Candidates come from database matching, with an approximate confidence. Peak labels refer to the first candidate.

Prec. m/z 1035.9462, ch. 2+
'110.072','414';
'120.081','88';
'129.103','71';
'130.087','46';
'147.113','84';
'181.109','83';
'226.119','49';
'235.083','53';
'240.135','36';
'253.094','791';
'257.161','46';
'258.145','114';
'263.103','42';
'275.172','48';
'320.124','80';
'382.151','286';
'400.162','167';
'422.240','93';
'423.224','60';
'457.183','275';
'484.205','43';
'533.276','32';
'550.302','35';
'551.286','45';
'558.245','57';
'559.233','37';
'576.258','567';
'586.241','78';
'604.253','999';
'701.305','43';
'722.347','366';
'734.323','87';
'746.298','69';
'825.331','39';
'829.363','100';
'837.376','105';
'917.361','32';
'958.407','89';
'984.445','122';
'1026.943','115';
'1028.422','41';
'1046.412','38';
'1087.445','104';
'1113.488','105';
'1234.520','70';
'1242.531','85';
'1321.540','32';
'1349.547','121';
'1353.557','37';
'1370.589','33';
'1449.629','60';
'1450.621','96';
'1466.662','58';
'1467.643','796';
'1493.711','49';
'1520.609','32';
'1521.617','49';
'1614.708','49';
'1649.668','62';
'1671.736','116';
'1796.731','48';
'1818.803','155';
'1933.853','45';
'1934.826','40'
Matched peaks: y1 +K = 147.113; y2 +Q = 275.172; y3 +F = 422.240; y4 +Q(deam) = 551.286; y6 +GN = 722.347; y7 +D = 837.376; y8 +F = 984.445; y9 +E = 1113.488; y10 +E = 1242.531; y11 +Q = 1370.589; y12 +P = 1467.643; y12²⁺ = 734.323; y13 +F = 1614.708; y14 +G = 1671.736; y15 +F = 1818.803; b2 +HD = 253.094; b3 +F = 400.162; b4 +G = 457.183; b5 +F = 604.253; b6 +P = 701.305; b7 +Q = 829.363; b8 +E = 958.407; b9 +E = 1087.445; b10 +F = 1234.520; b11 +D = 1349.547; b13 +GN = 1520.609; b14 +Q(deam) = 1649.668; b14²⁺ = 825.331; b15 +F = 1796.731; y1-H2O = 129.103; y1-NH3 = 130.087; y2-H2O = 257.161; y2-NH3 = 258.145; y4-H2O = 533.276; y11-NH3 = 1353.557; y12-H2O = 1449.629; y12-NH3 = 1450.621; b2-H2O = 235.083; b3-H2O = 382.151; b5-H2O = 586.241; a5 = 576.258; precursor-H2O²⁺ = 1026.943; PQ internal = 226.119; DF internal = 263.103; DFG internal = 320.124; PQEE internal = 484.205; PQEEFD internal = 746.298; H immonium = 110.072; F immonium = 120.081; b13 iso1 = 1521.617
Sequences that fit:
1. HDFGFPQEEFDGNQ(deam)FQK	70%
2. HDFGFPQEEFDGN(deam)QFQK	25%
The fragments leave the site open.

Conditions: Sample organism: Homo sapiens. Proteins were proteolysed with trypsin. Fragmentation method: HCD.